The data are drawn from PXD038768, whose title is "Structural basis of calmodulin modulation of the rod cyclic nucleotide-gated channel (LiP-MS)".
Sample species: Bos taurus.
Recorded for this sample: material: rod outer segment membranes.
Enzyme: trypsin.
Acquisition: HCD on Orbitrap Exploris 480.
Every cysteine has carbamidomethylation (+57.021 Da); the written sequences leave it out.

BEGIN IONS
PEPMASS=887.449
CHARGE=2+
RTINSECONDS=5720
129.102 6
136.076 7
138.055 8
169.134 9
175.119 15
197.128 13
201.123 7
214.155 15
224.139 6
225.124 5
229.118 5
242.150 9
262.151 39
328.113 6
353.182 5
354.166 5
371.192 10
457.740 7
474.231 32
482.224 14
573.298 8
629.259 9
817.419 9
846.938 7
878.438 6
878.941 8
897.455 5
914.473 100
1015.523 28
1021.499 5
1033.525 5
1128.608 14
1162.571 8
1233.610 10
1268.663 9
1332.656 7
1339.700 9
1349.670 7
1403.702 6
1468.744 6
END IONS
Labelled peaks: 175.119 is y1, 262.151 is y2, 474.231 is y4, 573.298 is y5, 817.419 is y7, 914.473 is y8, 457.740 is y8(2+), 1015.523 is y9, 1128.608 is y10, 1332.656 is y12, 1403.702 is y13, 242.150 is b2, 371.192 is b3, 897.455 is y8-17, 1268.663 is y12-64, 1339.700 is y13-64, 1468.744 is y14-64, 224.139 is b2-18, 225.124 is b2-17, 353.182 is b3-18, 354.166 is b3-17, 482.224 is b5-17, 629.259 is b6-17, 214.155 is a2, 878.438 is precursor-18(2+), 169.134 is int VP-28, 197.128 is int VP, 878.941 is precursor-18(2+) iso1
Sequence: QLEAGM(+15.99)LTPPFVPDSR
Confidence in the match: secure
Modified residues: oxidation on M6 | Chemical formula: C78H124N20O25S | From protein: Rhodopsin kinase GRK1 (GRK1, P28327) | Protein's organism: Bos taurus | Measured neutral mass: 1772.883 Da | Residues the ladder does not order: Q1-L2, G5-M6, P10-F11, P13-D14